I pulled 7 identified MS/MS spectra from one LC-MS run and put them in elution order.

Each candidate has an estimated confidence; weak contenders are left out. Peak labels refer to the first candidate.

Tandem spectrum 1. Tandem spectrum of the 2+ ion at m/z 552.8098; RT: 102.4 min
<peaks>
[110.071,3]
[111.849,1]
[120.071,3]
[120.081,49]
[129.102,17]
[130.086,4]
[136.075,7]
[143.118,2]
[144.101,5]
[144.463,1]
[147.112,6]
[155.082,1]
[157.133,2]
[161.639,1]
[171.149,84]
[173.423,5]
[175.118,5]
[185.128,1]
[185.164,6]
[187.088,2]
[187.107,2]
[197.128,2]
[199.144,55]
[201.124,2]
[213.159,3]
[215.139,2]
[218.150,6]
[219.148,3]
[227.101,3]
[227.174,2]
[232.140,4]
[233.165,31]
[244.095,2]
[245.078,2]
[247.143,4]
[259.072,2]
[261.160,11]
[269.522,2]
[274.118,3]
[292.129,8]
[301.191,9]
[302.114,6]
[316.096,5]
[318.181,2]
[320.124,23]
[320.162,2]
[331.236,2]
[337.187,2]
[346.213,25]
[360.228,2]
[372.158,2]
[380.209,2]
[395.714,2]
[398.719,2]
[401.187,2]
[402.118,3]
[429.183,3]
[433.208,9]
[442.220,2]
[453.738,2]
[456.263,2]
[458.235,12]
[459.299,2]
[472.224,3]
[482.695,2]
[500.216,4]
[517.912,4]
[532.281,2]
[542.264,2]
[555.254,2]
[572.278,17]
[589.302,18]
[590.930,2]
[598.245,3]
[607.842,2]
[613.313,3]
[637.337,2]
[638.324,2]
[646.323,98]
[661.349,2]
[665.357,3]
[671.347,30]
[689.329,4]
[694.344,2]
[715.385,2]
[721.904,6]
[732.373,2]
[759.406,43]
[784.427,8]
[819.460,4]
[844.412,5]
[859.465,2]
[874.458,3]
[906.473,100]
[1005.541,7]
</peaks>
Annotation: imm(F) at 120.081, y1-H2O+ at 129.102, y1-NH3+ at 130.086, y1+ at 147.112, internal GP at 155.082, internal IA-CO at 157.133, a2+ at 171.149, internal IA at 185.128, b2+ at 199.144, y2-NH3+ at 201.124, y2+ at 218.150, internal VF-CO at 219.148, internal FL-CO at 233.165, internal VF at 247.143, internal PC[+58.0055] at 259.072, internal FL at 261.160, internal GPC[+58.0055] at 316.096, internal FLG at 318.181, y3+ at 331.236, b3+ at 346.213, internal VFL at 360.228, internal PC[+58.0055]I at 372.158, y7++ at 380.209, internal LGPC[+58.0055] at 429.183, y8++ at 453.738, b4+ at 459.299, y5-NH3+ at 572.278, y5+ at 589.302, y6+ at 646.323, y7+ at 759.406, y8+ at 906.473, y9+ at 1005.541
Best candidate: VVFLGPC[+58.0055]IAK (prob. 90%)
Observed mass: 1103.605 Da

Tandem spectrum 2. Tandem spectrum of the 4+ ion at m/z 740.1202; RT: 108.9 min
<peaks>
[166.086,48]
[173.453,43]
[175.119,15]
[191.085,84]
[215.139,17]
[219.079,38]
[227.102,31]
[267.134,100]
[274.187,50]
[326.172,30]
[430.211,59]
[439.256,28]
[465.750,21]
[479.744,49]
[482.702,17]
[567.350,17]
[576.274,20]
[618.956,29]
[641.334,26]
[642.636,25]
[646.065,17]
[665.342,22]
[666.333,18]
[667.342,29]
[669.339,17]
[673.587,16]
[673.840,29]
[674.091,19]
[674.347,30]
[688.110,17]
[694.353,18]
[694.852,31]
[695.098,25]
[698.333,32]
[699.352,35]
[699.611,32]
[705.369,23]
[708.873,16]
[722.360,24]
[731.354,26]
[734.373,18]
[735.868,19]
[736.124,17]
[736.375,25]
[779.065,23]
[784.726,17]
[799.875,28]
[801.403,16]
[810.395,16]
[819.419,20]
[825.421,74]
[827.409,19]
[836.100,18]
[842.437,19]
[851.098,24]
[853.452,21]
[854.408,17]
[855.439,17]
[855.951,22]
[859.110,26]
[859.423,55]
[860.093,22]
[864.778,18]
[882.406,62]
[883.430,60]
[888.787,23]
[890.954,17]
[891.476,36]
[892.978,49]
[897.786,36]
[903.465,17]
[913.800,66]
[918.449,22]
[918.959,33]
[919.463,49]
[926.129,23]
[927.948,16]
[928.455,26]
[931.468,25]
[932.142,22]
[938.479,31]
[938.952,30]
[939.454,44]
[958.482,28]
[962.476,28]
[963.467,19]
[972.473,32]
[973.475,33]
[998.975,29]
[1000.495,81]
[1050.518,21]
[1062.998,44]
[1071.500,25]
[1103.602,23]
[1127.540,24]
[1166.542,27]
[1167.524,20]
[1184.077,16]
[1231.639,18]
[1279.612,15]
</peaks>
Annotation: y1+ at 166.086, a2+ at 191.085, internal LT at 215.139, b2+ at 219.079, internal PE at 227.102, y2+ at 267.134, internal PEV at 326.172, b7++ at 430.211, internal PEVL at 439.256, b8++ at 479.744, b15+++ at 576.274, b16+++ at 618.956, b17+++ at 642.636, y18+++ at 667.342, b12++ at 673.840, b12++ isotope at 674.347, y6+ at 705.369, b6+ at 722.360, b13++ at 731.354, parent-NH3++++ at 735.868, parent-NH3++++ isotope at 736.124, parent-NH3++++ 2nd isotope at 736.375, b14++ at 799.875, b7+ at 859.423, b23+++ at 860.093, y23+++ at 864.778, y16++ at 883.430, b24+++ at 897.786, y24+++ at 913.800, y17++ at 918.959, y17++ isotope at 919.463, b16++ at 927.948, b16++ isotope at 928.455, b25+++ at 931.468, b8+ at 958.482, b17++ at 963.467, b18++ at 998.975, y18++ at 1000.495, b19++ at 1062.998, y10+ at 1103.602
Best candidate: SMFDKLHVYAGPDHQQAAQKPEVLTF (prob. 99%)
Theoretical neutral mass: 2956.4542 Da; Precursor mass error: -0.8 ppm; Observed mass: 2956.452 Da; Residues the ladder does not order: S1-M2, D4-L6, G11-P12, P21-V23

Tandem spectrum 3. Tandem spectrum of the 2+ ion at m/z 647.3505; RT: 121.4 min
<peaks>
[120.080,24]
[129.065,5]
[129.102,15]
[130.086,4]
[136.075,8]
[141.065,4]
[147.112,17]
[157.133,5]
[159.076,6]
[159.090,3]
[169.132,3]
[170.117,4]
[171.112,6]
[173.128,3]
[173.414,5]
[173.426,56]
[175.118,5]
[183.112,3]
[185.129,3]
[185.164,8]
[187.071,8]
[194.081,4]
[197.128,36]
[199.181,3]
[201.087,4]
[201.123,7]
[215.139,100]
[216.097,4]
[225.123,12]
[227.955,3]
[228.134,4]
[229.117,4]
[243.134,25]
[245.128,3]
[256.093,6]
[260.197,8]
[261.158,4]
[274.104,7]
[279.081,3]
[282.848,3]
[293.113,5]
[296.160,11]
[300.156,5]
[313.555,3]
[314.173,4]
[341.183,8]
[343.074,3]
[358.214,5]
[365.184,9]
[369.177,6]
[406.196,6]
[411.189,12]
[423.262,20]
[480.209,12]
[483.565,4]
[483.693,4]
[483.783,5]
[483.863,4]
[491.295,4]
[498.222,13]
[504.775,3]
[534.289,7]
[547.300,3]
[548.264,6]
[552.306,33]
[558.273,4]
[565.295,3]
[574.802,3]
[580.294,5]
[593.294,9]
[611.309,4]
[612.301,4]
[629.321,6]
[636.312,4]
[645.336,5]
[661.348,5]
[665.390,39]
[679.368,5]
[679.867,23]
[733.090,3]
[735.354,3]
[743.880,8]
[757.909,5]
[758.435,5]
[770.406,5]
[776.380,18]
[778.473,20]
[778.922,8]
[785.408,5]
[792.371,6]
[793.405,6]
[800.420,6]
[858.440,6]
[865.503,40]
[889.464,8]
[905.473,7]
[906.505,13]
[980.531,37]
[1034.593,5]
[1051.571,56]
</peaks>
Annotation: y1-H2O+ at 129.102, y1-NH3+ at 130.086, imm(Y) at 136.075, y1+ at 147.112, internal IA-CO at 157.133, internal AD-CO at 159.076, internal SL-CO at 173.128, internal SL-H2O at 183.112, internal IA at 185.129, internal AD at 187.071, internal SL at 201.123, a2+ at 215.139, b2-H2O+ at 225.123, b2+ at 243.134, internal ADS-H2O at 256.093, y2+ at 260.197, internal ADS at 274.104, internal EY at 293.113, b3-H2O+ at 296.160, internal IAD at 300.156, b3+ at 314.173, internal IEY at 406.196, b4-H2O+ at 411.189, y3+ at 423.262, b5-H2O+ at 498.222, y4-H2O+ at 534.289, y4+ at 552.306, b6-H2O+ at 611.309, b6+ at 629.321, y5+ at 665.390, y6+ at 778.473, y7+ at 865.503, y8+ at 980.531, y9+ at 1051.571
Best candidate: EIADSLIEYIK (prob. 99%)
Theoretical neutral mass: 1292.6864 Da; Precursor mass error: +0.0 ppm; Observed mass: 1292.686 Da; Residues the ladder does not order: E1-I2

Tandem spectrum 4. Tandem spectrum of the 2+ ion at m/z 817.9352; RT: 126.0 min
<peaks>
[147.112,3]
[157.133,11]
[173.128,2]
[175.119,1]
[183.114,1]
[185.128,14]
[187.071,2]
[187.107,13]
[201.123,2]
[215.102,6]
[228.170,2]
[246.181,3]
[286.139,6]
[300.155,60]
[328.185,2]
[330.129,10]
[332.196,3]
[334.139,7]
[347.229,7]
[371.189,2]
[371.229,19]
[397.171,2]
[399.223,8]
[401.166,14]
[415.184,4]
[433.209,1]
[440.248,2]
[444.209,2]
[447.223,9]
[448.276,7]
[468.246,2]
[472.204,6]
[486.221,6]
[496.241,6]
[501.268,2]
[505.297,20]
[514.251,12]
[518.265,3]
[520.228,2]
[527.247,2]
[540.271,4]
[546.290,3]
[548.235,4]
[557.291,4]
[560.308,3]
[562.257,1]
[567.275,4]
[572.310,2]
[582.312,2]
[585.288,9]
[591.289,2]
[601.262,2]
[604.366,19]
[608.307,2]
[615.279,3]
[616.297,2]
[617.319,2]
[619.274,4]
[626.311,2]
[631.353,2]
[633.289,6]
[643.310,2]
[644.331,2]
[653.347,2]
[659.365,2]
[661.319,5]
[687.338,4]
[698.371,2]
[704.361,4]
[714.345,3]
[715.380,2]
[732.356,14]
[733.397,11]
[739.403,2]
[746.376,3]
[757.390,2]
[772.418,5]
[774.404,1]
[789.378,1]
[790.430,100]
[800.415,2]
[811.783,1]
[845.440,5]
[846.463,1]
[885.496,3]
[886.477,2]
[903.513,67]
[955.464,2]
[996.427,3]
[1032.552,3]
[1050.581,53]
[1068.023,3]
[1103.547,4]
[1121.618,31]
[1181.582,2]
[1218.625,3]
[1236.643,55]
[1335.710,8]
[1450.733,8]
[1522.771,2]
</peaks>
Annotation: y1+ at 147.112, a2+ at 157.133, internal TV-CO at 173.128, internal TV-H2O at 183.114, b2+ at 185.128, internal AD at 187.071, internal DV-CO at 187.107, internal TV at 201.123, internal DV at 215.102, y2-H2O+ at 228.170, y2+ at 246.181, internal ADV at 286.139, b3+ at 300.155, internal DVD at 330.129, internal AFL at 332.196, internal DAF at 334.139, y3+ at 347.229, a4+ at 371.229, b4+ at 399.223, internal ADVD at 401.166, internal VDAF at 433.209, internal DAFL at 447.223, y4+ at 448.276, b5-H2O+ at 496.241, y5+ at 505.297, b5+ at 514.251, a6+ at 557.291, b6-H2O+ at 567.275, b6+ at 585.288, y6+ at 604.366, a7+ at 704.361, b7-H2O+ at 714.345, b7+ at 732.356, y8-H2O+ at 772.418, y8+ at 790.430, b8+ at 845.440, y9-H2O+ at 885.496, y9+ at 903.513, y10+ at 1050.581, y11+ at 1121.618, y12-H2O+ at 1218.625, y12+ at 1236.643, y13+ at 1335.710, y14+ at 1450.733
Best candidate: LADVDAFLGEVGTTVK (prob. 99%)
Theoretical neutral mass: 1633.8563 Da; Precursor mass error: -0.3 ppm; Observed mass: 1633.856 Da; Residues the ladder does not order: L1-A2, G9-E10

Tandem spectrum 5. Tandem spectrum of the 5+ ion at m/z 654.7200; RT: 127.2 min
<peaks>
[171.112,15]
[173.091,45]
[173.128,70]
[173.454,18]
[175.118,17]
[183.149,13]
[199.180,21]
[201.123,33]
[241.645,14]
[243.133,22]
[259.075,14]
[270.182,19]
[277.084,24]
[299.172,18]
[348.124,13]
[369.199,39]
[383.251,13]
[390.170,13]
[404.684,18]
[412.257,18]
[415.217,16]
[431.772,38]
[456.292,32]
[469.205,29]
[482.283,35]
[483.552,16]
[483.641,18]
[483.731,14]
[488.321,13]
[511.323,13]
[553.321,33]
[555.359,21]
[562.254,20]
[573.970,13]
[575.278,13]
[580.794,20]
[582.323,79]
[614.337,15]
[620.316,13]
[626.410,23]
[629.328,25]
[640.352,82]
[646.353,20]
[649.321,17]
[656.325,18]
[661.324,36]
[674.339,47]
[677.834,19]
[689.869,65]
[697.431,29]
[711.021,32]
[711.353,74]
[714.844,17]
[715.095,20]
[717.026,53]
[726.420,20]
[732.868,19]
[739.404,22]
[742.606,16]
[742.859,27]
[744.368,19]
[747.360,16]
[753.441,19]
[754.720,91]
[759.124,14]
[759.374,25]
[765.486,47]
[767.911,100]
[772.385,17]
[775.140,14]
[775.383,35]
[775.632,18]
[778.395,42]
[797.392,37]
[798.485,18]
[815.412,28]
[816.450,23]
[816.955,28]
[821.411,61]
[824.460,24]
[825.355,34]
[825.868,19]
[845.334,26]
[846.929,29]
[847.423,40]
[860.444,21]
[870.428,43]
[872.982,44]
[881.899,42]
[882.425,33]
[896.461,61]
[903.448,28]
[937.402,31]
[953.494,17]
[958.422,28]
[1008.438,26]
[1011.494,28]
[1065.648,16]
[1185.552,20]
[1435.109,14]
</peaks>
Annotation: b2+ at 173.091, y1+ at 175.118, y4++ at 241.645, internal GVI at 270.182, internal M[Oxidation]EA at 348.124, y3+ at 369.199, internal IEM[Oxidation] at 390.170, b4+ at 415.217, y4+ at 482.283, y5+ at 553.321, b5+ at 562.254, y16+++ at 573.970, y6+ at 640.352, b6+ at 661.324, y19+++ at 674.339, y20+++ at 717.026, y7+ at 753.441, y21+++ at 754.720, y22+++ at 778.395, y23+++ at 821.411, y24+++ at 870.428, y25+++ at 903.448, b8+ at 937.402, y18++ at 953.494, b9+ at 1008.438, b22-H2O++ at 1185.552
Best candidate: TAIEM[Oxidation]VM[Oxidation]EALQDADHGVIKDTSEISAIGHR (prob. 99%)
Theoretical neutral mass: 3268.5704 Da; Precursor mass error: -2.1 ppm; Observed mass: 3268.564 Da; Residues the ladder does not order: T1-A2, I3-E4, A13-D14, H15-E23, G28-H29

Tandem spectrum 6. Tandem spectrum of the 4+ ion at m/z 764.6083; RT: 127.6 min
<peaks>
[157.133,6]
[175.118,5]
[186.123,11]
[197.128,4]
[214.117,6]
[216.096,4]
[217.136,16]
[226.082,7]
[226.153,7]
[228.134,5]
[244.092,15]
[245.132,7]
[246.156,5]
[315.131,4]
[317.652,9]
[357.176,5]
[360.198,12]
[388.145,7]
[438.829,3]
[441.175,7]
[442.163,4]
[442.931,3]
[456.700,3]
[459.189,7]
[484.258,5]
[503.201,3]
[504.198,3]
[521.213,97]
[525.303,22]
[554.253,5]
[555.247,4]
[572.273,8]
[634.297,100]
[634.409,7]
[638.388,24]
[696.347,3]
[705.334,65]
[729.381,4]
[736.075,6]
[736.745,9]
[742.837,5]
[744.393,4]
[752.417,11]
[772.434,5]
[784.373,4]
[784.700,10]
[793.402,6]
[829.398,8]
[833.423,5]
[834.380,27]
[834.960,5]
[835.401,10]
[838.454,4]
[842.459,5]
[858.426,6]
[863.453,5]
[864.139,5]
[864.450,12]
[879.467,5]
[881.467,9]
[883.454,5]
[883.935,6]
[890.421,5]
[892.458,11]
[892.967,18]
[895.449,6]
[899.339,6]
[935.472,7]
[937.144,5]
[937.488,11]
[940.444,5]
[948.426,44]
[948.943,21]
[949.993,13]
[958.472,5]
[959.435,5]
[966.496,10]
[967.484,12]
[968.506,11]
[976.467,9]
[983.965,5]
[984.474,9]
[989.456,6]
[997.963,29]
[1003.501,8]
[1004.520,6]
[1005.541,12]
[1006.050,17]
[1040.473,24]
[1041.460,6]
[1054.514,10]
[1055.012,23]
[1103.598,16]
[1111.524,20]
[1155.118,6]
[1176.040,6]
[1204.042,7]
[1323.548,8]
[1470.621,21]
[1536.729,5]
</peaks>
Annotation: y1+ at 175.118, internal NT at 216.096, internal NE-H2O at 226.082, internal PK at 226.153, internal LN at 228.134, internal NE at 244.092, y2+ at 246.156, internal NEA at 315.131, y5++ at 317.652, internal LNE at 357.176, y3+ at 360.198, b4+ at 388.145, b5-H2O+ at 441.175, b5-NH3+ at 442.163, b5+ at 459.189, y4-H2O+ at 503.201, y4+ at 521.213, internal PKAEV at 525.303, b6-H2O+ at 554.253, b6-NH3+ at 555.247, b6+ at 572.273, y5+ at 634.297, internal PKAEVL at 638.388, y6+ at 705.334, b21+++ at 784.373, y14++ at 793.402, b8+ at 829.398, y7+ at 834.380, y15-NH3++ at 858.426, y16++ at 895.449, y8+ at 948.426, b9-H2O+ at 958.472, b9-NH3+ at 959.435, b9+ at 976.467, b18-NH3++ at 989.456, b18++ at 997.963, y18++ at 1040.473, b19++ at 1054.514, b19++ isotope at 1055.012, b20++ at 1111.524, b21++ at 1176.040, b12+ at 1323.548, b13+ at 1470.621
Best candidate: DGNTAIKEFC[+58.0055]EGFPKAEVLNEALC[+58.0055]NAR (prob. 90%)
Observed mass: 3054.404 Da

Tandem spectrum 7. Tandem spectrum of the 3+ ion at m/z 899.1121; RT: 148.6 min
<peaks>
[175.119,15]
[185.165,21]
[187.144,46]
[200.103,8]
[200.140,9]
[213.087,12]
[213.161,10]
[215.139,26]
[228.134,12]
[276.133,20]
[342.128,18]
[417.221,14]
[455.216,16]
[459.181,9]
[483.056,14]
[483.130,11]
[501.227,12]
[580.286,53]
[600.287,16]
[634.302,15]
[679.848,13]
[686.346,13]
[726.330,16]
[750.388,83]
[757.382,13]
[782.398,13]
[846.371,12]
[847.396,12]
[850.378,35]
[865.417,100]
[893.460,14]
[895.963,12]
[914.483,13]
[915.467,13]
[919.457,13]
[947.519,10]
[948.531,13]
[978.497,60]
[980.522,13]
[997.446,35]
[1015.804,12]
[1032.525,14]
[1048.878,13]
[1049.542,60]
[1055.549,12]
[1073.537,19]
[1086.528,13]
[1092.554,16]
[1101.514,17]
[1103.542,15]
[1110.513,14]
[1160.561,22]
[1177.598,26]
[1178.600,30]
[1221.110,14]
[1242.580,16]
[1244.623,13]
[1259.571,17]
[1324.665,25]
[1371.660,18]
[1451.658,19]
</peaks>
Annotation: y1+ at 175.119, a2+ at 185.165, internal IT-CO at 187.144, internal QA at 200.103, internal NL-CO at 200.140, b2+ at 213.161, internal IT at 215.139, internal NL at 228.134, internal FQ at 276.133, y3+ at 417.221, internal TNEN at 459.181, y4+ at 580.286, b5+ at 600.287, y6+ at 750.388, b7-H2O+ at 782.398, y7-H2O+ at 847.396, y7+ at 865.417, y8+ at 978.497, y9-NH3+ at 1032.525, y9+ at 1049.542, y10-NH3+ at 1160.561, y10+ at 1177.598, y10+ isotope at 1178.600, y11+ at 1324.665, b12+ at 1371.660
Best candidate: VLEEESITNENLFQAIDGLYQNR (prob. 99%)
Theoretical neutral mass: 2694.3137 Da; Precursor mass error: +0.3 ppm; Observed mass: 2694.314 Da; Residues the ladder does not order: V1-L2, S6-L12, G18-L19, Q21-N22

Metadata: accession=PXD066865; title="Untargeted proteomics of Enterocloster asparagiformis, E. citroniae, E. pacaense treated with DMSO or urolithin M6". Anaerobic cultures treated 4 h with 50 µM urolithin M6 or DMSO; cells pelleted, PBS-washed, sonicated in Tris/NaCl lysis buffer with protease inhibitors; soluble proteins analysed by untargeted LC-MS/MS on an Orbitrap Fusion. The sample: material: cell lysate; treatment: vehicle (DMSO); time: 4 h. Proteolysis: trypsin. The data come from Orbitrap Fusion.